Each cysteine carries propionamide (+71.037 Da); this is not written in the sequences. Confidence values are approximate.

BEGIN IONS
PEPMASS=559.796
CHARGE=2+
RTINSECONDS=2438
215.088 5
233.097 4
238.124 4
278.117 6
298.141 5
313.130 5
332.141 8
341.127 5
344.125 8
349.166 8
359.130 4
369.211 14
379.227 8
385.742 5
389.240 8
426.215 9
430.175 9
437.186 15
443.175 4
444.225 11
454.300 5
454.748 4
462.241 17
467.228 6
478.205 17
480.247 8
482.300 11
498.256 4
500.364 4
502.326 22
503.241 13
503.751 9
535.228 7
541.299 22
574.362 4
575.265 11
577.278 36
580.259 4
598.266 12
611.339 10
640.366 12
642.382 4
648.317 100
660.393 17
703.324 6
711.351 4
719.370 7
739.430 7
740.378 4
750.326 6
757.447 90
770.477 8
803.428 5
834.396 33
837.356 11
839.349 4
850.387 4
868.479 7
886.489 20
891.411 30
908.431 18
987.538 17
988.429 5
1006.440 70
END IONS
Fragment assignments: 389.240: y3 | 502.326: y4 | 660.393: y6 | 757.447: y7 | 379.227: y7++ | 886.489: y8 | 987.538: y9 | 233.097: b2 | 642.382: y6-H2O | 739.430: y7-H2O | 868.479: y8-H2O | 215.088: b2-H2O | 344.125: b3-H2O | 369.211: int. PSAL | 482.300: int. PSALI | 611.339: int. PSALIE
Peptide: MTEPSALIEK 0.99
Elemental formula: C48H83N11O17S
Explained intensity: 29%
Backbone bonds with an ion: 6 of 9
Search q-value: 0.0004
From protein: Microtubule-associated protein 2 (MAP2, P11137)
Protein's organism: Homo sapiens
Measured neutral mass: 1117.577 Da

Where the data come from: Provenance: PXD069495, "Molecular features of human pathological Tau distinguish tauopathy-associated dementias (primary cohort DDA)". Derived from Homo sapiens. Experimental condition: material: cerebral cortex; clinical group: Alzheimer disease; extract: sarkosyl-insoluble fraction. Proteins were cut into peptides with trypsin. Tandem mass spectra were obtained on timsTOF Pro.